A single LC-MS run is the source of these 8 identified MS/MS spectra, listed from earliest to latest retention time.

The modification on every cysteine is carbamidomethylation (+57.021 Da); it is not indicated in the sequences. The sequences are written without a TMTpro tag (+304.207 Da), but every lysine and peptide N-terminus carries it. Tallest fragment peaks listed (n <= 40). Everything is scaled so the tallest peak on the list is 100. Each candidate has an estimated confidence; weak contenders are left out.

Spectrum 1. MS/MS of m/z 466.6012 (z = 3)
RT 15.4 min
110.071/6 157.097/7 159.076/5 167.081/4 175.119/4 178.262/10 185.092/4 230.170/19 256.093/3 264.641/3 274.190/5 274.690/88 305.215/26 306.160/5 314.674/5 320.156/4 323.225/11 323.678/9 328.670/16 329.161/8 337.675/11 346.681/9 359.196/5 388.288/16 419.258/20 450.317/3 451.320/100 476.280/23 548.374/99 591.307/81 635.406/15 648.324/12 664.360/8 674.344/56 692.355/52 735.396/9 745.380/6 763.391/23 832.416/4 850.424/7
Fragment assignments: 451.320 [y1] | 548.374 [y2] | 274.690 [y2 2+] | 635.406 [y3] | 419.258 [b1] | 476.280 [b2] | 591.307 [b3] | 692.355 [b4] | 763.391 [b5] | 850.424 [b6] | 674.344 [b4-H2O] | 745.380 [b5-H2O] | 832.416 [b6-H2O] | 664.360 [a4] | 735.396 [a5] | 157.097 [internal-SP-CO] | 159.076 [internal-AS] | 167.081 [internal-SP-H2O] | 185.092 [internal-SP] | 305.215 [intact tag]
Peptide candidates:
1. NGDTASPK, very strong
PTMs: only the fixed ones
Monoisotopic mass: 1396.7807 Da
Explained intensity: 79%
Precursor neutral mass: 1396.782 Da

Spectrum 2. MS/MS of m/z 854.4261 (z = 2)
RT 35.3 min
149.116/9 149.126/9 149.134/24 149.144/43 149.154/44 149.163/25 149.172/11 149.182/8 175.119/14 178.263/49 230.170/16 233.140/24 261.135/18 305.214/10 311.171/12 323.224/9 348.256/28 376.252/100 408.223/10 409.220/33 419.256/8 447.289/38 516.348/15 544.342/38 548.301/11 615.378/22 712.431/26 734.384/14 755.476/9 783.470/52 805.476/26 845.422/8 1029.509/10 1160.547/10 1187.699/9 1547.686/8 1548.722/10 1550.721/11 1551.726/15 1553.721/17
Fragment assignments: 175.119 [y1] | 409.220 [y3] | 734.384 [y6] | 1029.509 [y9] | 1160.547 [y10] | 419.256 [b1] | 548.301 [b2] | 845.422 [p-H2O 2+] | 305.214 [intact tag]
Peptide candidates:
1. NEMGHTPLDYAR, strong
PTMs: only the fixed ones
Monoisotopic mass: 1706.8371 Da
Explained intensity: 14%
Precursor neutral mass: 1706.838 Da

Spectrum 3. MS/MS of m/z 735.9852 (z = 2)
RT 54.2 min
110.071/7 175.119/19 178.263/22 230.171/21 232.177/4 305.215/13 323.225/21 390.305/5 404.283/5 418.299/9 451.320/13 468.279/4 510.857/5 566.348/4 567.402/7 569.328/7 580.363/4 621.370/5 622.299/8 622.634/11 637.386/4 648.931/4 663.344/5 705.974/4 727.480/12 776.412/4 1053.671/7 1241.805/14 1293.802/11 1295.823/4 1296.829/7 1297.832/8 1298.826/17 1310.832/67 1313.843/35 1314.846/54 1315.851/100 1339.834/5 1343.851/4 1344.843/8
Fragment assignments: 175.119 [y1] | 621.370 [y5] | 1053.671 [y6] | 418.299 [b1] | 510.857 [b4 2+] | 567.402 [b5 2+] | 648.931 [b6 2+] | 390.305 [a1] | 727.480 [p-NH3 2+] | 305.215 [intact tag]
Peptide candidates:
1. IKGILYR, strong
PTMs: only the fixed ones
Monoisotopic mass: 1469.9579 Da
Explained intensity: 15%
Precursor neutral mass: 1469.956 Da

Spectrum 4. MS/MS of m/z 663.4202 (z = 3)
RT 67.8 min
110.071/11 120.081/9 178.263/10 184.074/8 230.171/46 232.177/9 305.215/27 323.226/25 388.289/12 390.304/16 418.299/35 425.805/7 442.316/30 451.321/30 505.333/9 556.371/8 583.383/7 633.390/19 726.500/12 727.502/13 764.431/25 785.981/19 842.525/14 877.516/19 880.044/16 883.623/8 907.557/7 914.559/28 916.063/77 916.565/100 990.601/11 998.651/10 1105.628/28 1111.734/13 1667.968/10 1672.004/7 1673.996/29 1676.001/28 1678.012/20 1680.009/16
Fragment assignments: 451.321 [y1] | 883.623 [y2] | 442.316 [y2 2+] | 998.651 [y3] | 1111.734 [y4] | 556.371 [y4 2+] | 785.981 [y8 2+] | 418.299 [b1] | 505.333 [b2] | 633.390 [b3] | 764.431 [b4] | 877.516 [b5] | 990.601 [b6] | 1105.628 [b7] | 390.304 [a1] | 305.215 [intact tag]
Peptide candidates:
1. LSQMILDKK, very strong
PTMs: only the fixed ones
Monoisotopic mass: 1987.2322 Da
Explained intensity: 37%
Precursor neutral mass: 1987.239 Da

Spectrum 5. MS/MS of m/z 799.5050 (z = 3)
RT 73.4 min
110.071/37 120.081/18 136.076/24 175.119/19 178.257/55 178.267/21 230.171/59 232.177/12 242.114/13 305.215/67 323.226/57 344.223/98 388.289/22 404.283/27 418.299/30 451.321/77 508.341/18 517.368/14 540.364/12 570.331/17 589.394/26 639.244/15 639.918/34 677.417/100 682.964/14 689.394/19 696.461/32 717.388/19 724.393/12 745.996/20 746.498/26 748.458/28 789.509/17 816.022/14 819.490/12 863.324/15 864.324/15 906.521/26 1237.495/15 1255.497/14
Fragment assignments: 451.321 [y1] | 677.417 [y3] | 748.458 [y4] | 819.490 [y5] | 906.521 [y6] | 404.283 [b1] | 517.368 [b2] | 589.394 [b5 2+] | 639.918 [b6 2+] | 696.461 [b7 2+] | 745.996 [b8 2+] | 789.509 [b9 2+] | 816.022 [b10-H2O 2+] | 305.215 [intact tag] | 746.498 [b8 2+ iso1]
Peptide candidates:
1. VLEKVTLVSAAPEK, very strong
PTMs: only the fixed ones
Monoisotopic mass: 2395.4872 Da
Explained intensity: 44%
Precursor neutral mass: 2395.493 Da

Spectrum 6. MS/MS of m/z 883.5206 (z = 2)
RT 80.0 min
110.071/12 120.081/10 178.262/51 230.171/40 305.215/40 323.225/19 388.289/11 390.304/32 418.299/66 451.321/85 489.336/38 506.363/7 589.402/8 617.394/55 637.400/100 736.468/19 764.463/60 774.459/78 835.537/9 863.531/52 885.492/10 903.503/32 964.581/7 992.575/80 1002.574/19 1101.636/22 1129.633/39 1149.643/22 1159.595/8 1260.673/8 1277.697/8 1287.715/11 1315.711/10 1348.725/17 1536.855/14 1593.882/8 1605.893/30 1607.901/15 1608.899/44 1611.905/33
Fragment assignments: 451.321 [y1] | 637.400 [y2] | 774.459 [y3] | 903.503 [y4] | 1002.574 [y5] | 1149.643 [y6] | 1277.697 [y7] | 1348.725 [y8] | 418.299 [b1] | 489.336 [b2] | 617.394 [b3] | 764.463 [b4] | 863.531 [b5] | 992.575 [b6] | 1129.633 [b7] | 1315.711 [b8] | 885.492 [y4-H2O] | 1260.673 [y7-NH3] | 390.304 [a1] | 589.402 [a3] | 736.468 [a4] | 835.537 [a5] | 964.581 [a6] | 1101.636 [a7] | 1287.715 [a8] | 110.071 [imm. H] | 120.081 [imm. F] | 305.215 [intact tag]
Peptide candidates:
1. LAQFVEHWK, very strong
PTMs: only the fixed ones
Monoisotopic mass: 1765.0172 Da
Explained intensity: 77%
Precursor neutral mass: 1765.027 Da

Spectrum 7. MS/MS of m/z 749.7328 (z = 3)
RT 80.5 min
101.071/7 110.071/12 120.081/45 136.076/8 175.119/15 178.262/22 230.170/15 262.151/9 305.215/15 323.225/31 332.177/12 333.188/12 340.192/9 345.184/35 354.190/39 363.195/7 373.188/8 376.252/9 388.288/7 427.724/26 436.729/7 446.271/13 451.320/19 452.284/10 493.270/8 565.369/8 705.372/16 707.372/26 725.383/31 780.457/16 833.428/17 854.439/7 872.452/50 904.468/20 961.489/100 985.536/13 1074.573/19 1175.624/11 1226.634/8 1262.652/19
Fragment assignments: 175.119 [y1] | 262.151 [y2] | 333.188 [y3] | 446.271 [y4] | 705.372 [y6] | 833.428 [y7] | 904.468 [y8] | 961.489 [y9] | 1074.573 [y10] | 1175.624 [y11] | 1262.652 [y12] | 376.252 [b1] | 725.383 [b4] | 872.452 [b5] | 985.536 [b6] | 707.372 [b4-H2O] | 854.439 [b5-H2O] | 373.188 [internal-CVI] | 101.071 [imm. Q] | 120.081 [imm. F] | 305.215 [intact tag]
Peptide candidates:
1. AM(+15.99)TTFLSTLGAQCVIASR, very strong
PTMs: oxidation on M2
Monoisotopic mass: 2246.1724 Da
Explained intensity: 61%
Precursor neutral mass: 2246.177 Da

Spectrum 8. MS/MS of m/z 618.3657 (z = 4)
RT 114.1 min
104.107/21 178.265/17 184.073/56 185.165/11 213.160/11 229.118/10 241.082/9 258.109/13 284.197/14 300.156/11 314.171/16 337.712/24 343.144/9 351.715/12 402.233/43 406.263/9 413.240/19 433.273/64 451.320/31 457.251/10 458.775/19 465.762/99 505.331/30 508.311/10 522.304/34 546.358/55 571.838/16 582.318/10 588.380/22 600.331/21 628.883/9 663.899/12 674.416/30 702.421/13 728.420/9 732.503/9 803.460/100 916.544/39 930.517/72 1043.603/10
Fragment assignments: 451.320 [y1] | 588.380 [y2] | 702.421 [y3] | 351.715 [y3 2+] | 930.517 [y5] | 465.762 [y5 2+] | 1043.603 [y6] | 522.304 [y6 2+] | 571.838 [y7 2+] | 663.899 [y9 2+] | 728.420 [y10 2+] | 433.273 [b1] | 546.358 [b2] | 674.416 [b3] | 803.460 [b4] | 916.544 [b5] | 457.251 [y5-NH3 2+] | 185.165 [internal-LV-CO] | 213.160 [internal-LV] | 229.118 [internal-VE] | 258.109 [internal-QE] | 284.197 [internal-AIV] | 300.156 [internal-VEA] | 314.171 [internal-EAI] | 343.144 [internal-PMN] | 413.240 [internal-LVEA]
Peptide candidates:
1. QIQELVEAIVLPMNHK, very strong
PTMs: only the fixed ones
Monoisotopic mass: 2469.4274 Da
Explained intensity: 72%
Precursor neutral mass: 2469.434 Da

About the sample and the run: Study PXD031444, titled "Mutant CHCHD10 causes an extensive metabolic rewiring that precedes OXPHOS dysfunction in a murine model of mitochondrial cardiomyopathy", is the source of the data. In terms of species, the sample is from Mus musculus. Sample details: material: heart. Digestion protease: trypsin. The measurements used Orbitrap Fusion Lumos as the mass spectrometer and HCD for fragmentation.